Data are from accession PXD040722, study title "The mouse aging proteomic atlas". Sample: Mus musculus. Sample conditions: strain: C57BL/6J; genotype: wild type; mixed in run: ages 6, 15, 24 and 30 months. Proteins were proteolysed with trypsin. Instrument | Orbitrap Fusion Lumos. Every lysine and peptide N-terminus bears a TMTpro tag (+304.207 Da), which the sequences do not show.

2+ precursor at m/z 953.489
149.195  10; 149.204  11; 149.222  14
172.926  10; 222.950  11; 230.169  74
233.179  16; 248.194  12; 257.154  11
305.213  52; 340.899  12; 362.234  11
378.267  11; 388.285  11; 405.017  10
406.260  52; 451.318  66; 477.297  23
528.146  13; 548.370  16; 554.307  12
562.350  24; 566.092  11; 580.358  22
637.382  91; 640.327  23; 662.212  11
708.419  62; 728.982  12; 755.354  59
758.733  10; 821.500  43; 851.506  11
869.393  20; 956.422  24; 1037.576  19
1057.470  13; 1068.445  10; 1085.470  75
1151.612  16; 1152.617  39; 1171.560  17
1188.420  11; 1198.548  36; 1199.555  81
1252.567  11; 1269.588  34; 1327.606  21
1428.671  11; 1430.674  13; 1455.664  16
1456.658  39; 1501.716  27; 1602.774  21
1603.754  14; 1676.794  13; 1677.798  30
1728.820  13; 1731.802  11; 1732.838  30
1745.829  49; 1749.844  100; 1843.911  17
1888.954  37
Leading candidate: TAM[Dioxidation]DNSEIAGEK, probability 0.90
Modified residues: dioxidation on M3
Molecular formula: C66[13C]14H134N16[15N]4O30S
Theoretical neutral mass: 1904.9647 Da
Backbone bonds with an ion: 11 of 11
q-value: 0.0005
Protein match: MICOS complex subunit Mic60 (Immt, Q8CAQ8)
Protein positions: 257-268
Measured neutral mass: 1904.963 Da
Residues whose order the peaks leave open: none
Interpreted peaks:
| m/z | ion |
|---|---|
| 451.32 | y1 |
| 580.36 | y2 |
| 637.38 | y3 |
| 708.42 | y4 |
| 821.50 | y5 |
| 1037.58 | y7 |
| 1151.61 | y8 |
| 406.26 | b1 |
| 477.30 | b2 |
| 640.33 | b3 |
| 755.35 | b4 |
| 869.39 | b5 |
| 956.42 | b6 |
| 1085.47 | b7 |
| 1198.55 | b8 |
| 1269.59 | b9 |
| 1455.66 | b11 |
| 562.35 | y2-H2O |
| 1068.45 | b7-NH3 |
| 1252.57 | b9-NH3 |
| 378.27 | a1 |
| 1057.47 | a7 |
| 305.21 | intact tag |